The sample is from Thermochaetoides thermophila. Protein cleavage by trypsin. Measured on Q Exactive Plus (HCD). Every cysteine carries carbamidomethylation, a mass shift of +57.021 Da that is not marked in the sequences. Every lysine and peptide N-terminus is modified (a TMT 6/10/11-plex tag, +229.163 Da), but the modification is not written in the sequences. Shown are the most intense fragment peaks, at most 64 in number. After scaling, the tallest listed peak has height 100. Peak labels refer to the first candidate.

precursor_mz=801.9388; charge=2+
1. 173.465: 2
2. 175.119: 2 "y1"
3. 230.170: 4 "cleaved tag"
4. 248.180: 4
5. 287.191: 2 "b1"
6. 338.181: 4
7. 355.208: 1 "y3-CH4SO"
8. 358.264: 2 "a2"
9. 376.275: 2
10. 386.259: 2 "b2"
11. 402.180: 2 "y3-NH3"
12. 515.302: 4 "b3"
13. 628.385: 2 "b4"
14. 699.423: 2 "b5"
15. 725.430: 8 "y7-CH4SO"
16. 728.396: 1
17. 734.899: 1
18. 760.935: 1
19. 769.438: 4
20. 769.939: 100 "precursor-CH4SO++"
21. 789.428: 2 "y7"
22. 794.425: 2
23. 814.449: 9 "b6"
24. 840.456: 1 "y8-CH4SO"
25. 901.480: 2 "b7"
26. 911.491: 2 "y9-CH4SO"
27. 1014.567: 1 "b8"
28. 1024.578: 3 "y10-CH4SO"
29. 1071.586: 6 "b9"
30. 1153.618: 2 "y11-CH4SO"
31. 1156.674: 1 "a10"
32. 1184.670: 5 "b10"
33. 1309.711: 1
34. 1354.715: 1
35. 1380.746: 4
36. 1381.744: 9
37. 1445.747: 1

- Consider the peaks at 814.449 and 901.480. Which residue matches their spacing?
  Gap: 87.031 | Match: serine (S) | Residue mass: 87.032

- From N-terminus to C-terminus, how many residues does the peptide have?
  Residues: 13.

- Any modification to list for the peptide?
  Yes, the peptide has oxidation on M12.

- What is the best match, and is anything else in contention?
  GVELADSLGLPM(ox)R
Confidence in the match: firm, 99%

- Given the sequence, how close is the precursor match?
  The expected m/z is 801.9398, making the error -1.2 ppm.